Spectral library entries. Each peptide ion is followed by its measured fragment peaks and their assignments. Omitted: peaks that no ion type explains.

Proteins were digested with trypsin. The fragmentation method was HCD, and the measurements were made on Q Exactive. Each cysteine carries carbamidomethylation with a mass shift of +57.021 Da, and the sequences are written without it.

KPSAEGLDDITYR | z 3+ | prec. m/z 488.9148
136.076 = 190 [immonium Y]
143.118 = 86 [int. GL-CO]
158.092 = 46 [y1-NH3]
159.076 = 27 [int. SA]
171.113 = 57 [int. GL]
175.119 = 304 [y1]
201.123 = 126 [int. LD-CO]
203.065 = 43 [int. DD-CO]
215.138 = 30 [int. IT]
226.154 = 76 [b2]
229.118 = 46 [int. LD]
231.062 = 67 [int. DD]
237.122 = 82 [int. TY-CO]
238.120 = 31 [int. PSA-H2O]
256.128 = 30 [int. PSA]
265.118 = 34 [int. TY]
321.156 = 85 [y2-NH3]
338.181 = 200 [y2]
384.223 = 34 [b4]
385.172 = 52 [int. PSAE]
422.203 = 52 [y3-NH3]
439.229 = 1000 [y3]
442.192 = 44 [int. PSAEG]
495.256 = 28 [b5-H2O]
513.265 = 86 [b5]
552.315 = 322 [y4]
570.287 = 460 [b6]
655.375 = 28 [a7]
665.358 = 28 [b7-H2O]
667.340 = 283 [y5]
683.370 = 168 [b7]
764.359 = 52 [y6-H2O]
780.391 = 35 [b8-H2O]
782.367 = 308 [y6]
798.394 = 85 [b8]
895.413 = 52 [b9-H2O]
913.425 = 269 [b9]
Confidence: 99%

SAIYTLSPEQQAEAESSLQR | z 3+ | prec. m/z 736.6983
131.081 = 138 [a2]
136.075 = 278 [immonium Y]
157.097 = 81 [int. SP-CO]
159.076 = 208 [b2]
173.093 = 113 [int. AE-CO]
175.119 = 333 [y1]
185.091 = 75 [int. SP]
199.108 = 142 [int. PE-CO]
201.086 = 190 [int. AE]
227.102 = 267 [int. PE]
247.108 = 131 [int. YT-H2O]
254.150 = 86 [b3-H2O]
257.123 = 135 [int. QQ]
265.118 = 117 [int. YT]
272.159 = 465 [b3]
286.151 = 106 [y2-NH3]
303.179 = 170 [y2]
314.134 = 106 [int. SPE]
360.191 = 141 [y6²⁺]
416.262 = 120 [y3]
435.220 = 105 [b4]
442.192 = 103 [int. SPEQ]
483.215 = 222 [int. PEQQ]
503.295 = 288 [y4]
518.260 = 186 [b5-H2O]
536.267 = 96 [b5]
554.257 = 87 [int. PEQQA]
590.325 = 729 [y5]
614.799 = 108 [y11-H2O²⁺]
631.342 = 183 [b6-H2O]
718.375 = 75 [b7-H2O]
719.367 = 717 [y6]
728.343 = 155 [y13-NH3²⁺]
790.405 = 1000 [y7]
901.438 = 98 [y8-H2O]
919.446 = 814 [y8]
990.483 = 700 [y9]
1101.517 = 116 [y10-NH3]
1118.537 = 283 [y10]
1229.563 = 78 [y11-NH3]
1246.588 = 104 [y11]
1472.681 = 120 [y13]
Confidence: 99%

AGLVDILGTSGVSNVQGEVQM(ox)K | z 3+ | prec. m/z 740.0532
129.103 = 343 [y1-H2O]
147.113 = 219 [y1]
171.113 = 197 [int. GL]
202.082 = 302 [int. SN]
213.159 = 114 [int. LV]
228.134 = 243 [int. VQ]
229.119 = 183 [int. DI]
242.149 = 829 [b3]
294.148 = 442 [y2]
301.149 = 153 [int. VSN]
313.223 = 194 [a4]
328.186 = 134 [int. LVD]
341.218 = 149 [b4]
357.175 = 195 [int. EVQ]
404.193 = 309 [y3-H2O]
405.181 = 274 [y3-NH3]
409.201 = 117 [y7-H2O²⁺]
422.206 = 184 [y3]
438.233 = 249 [b5-H2O]
456.245 = 351 [b5]
457.273 = 133 [y4-CH4SO]
521.275 = 363 [y4]
541.330 = 164 [a6]
569.328 = 344 [b6]
643.338 = 707 [y6-CH4SO]
682.412 = 213 [b7]
707.337 = 1000 [y6]
817.385 = 136 [y7-H2O]
818.370 = 595 [y7-NH3]
835.400 = 488 [y7]
934.460 = 170 [y8]
966.523 = 211 [b11-H2O]
1048.498 = 114 [y9]
1071.536 = 185 [y10-CH4SO]
Confidence: 99%

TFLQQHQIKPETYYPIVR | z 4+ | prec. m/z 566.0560
110.071 = 145 [immonium H]
120.081 = 248 [immonium F]
136.075 = 1000 [immonium Y]
158.095 = 39 [y1-NH3]
175.118 = 222 [y1]
183.149 = 86 [int. PI-CO]
199.107 = 65 [int. PE-CO]
211.144 = 60 [int. PI]
221.128 = 827 [a2]
227.102 = 116 [int. PE]
242.149 = 85 [int. LQ]
242.665 = 183 [y4²⁺]
249.124 = 175 [b2]
257.161 = 59 [y2-NH3]
266.123 = 57 [int. QH]
274.186 = 78 [y2]
310.140 = 55 [int. PET-H2O]
324.197 = 34 [y5²⁺]
328.150 = 78 [int. PET]
387.272 = 137 [y3]
456.246 = 35 [y7²⁺]
467.296 = 62 [y4-NH3]
484.323 = 891 [y4]
633.344 = 34 [y10²⁺]
647.388 = 141 [y5]
745.412 = 34 [y12-NH3²⁺]
810.448 = 64 [y6]
822.440 = 38 [y13²⁺]
883.438 = 61 [b7]
911.497 = 112 [y7]
996.518 = 90 [b8]
1040.535 = 37 [y8]
1137.593 = 140 [y9]
Confidence: 99%

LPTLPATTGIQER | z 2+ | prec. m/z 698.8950
141.102 = 23 [int. PA-CO]
158.092 = 23 [y1-NH3]
169.097 = 39 [int. PA]
171.112 = 27 [int. GI]
175.119 = 89 [y1]
181.097 = 156 [int. PT-H2O]
183.149 = 86 [a2]
187.144 = 37 [int. TL-CO]
199.107 = 99 [int. PT]
211.143 = 113 [b2]
215.138 = 21 [int. TL]
294.180 = 301 [b3-H2O]
312.191 = 332 [b3]
397.279 = 110 [a4]
407.264 = 47 [b4-H2O]
425.278 = 55 [b4]
477.752 = 34 [y9-H2O²⁺]
486.758 = 90 [y9²⁺]
543.299 = 33 [y10²⁺]
602.324 = 50 [y5]
642.345 = 21 [y12²⁺]
703.367 = 50 [y6]
804.422 = 81 [y7]
875.455 = 81 [y8]
954.497 = 21 [y9-H2O]
955.478 = 36 [y9-NH3]
972.508 = 1000 [y9]
1085.599 = 68 [y10]
1186.634 = 116 [y11]
Confidence: 99%